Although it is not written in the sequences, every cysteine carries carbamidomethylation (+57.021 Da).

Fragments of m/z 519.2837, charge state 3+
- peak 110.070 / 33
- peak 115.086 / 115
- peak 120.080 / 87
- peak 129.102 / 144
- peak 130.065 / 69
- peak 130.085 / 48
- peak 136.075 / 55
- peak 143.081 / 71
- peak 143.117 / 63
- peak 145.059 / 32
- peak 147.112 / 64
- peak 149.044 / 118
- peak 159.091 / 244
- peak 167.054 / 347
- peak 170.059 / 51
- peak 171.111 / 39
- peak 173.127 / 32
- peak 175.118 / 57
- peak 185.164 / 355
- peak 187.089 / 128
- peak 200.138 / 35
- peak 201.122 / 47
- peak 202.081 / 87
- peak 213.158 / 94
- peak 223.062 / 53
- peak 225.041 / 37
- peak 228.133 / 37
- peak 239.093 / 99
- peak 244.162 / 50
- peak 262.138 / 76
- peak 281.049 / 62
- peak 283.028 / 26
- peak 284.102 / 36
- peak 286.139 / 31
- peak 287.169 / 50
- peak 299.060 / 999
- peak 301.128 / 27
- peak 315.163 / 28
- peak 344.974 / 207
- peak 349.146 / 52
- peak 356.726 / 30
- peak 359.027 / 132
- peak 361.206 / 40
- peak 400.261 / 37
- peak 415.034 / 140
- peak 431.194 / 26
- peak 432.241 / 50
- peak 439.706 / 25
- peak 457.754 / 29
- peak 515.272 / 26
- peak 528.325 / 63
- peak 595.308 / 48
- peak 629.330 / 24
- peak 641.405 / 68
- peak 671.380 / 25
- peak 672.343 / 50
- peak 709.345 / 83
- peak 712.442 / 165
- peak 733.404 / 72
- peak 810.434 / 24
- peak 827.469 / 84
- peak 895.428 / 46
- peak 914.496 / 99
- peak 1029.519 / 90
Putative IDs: {"VLSGGLDSN[Deamidated]ALQRPK": "99%"}
Share of listed intensity explained: 30%
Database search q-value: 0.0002
Species: Nitrospira moscoviensis
Neutral mass: 1554.829 Da
Peaks accounted for: y1-18 (129.102), y1-17 (130.085), y1 (147.112), a2 (185.164), SGG internal (202.081), b2 (213.158), GGL internal (228.133), y2 (244.162), GLD internal (286.139), LSGG internal (315.163), y6^2+ (356.726), y3 (400.261), y8^2+ (457.754), y9^2+ (515.272), y4 (528.325), y5 (641.405), y13^2+ (672.343), y6 (712.442), y7-17 (810.434), y7 (827.469), y8 (914.496), y9 (1029.519)

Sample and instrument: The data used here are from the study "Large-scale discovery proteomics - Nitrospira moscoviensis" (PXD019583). Species: Nitrospira moscoviensis. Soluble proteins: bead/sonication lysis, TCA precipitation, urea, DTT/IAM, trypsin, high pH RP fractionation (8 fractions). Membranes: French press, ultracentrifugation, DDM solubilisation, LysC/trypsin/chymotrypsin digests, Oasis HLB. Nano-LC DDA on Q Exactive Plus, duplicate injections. Sample conditions: run type: fraction series; strain: M-1; genome: NZ_CP011801.1; material: cells; medium: NOB mineral salts medium with nitrite; setting: membrane bioreactor, steady state; extract: soluble protein fraction, high pH reversed-phase fractionated; fraction: high pH fraction 4. Digestion protease: trypsin.